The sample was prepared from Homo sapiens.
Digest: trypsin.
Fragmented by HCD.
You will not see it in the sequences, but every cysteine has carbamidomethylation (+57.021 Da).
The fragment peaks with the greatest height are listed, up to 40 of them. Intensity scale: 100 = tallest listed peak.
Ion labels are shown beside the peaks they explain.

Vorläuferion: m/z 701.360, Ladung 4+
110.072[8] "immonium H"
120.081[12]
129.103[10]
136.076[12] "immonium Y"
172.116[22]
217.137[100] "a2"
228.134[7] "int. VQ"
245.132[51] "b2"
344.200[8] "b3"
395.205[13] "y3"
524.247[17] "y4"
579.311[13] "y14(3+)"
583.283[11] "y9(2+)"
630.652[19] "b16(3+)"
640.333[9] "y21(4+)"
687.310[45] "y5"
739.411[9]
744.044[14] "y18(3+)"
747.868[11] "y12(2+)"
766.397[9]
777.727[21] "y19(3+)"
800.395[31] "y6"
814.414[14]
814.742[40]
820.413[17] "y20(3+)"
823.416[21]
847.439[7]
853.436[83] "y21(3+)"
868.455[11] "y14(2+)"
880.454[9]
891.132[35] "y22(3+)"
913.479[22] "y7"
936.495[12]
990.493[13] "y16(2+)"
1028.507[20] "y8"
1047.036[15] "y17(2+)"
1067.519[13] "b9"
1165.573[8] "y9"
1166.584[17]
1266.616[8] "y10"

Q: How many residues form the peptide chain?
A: The peptide has 23 residues.

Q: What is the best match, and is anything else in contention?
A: MLVQTHLQ(+0.98)DLKEVTHDLLYEGYR
Certainty: secure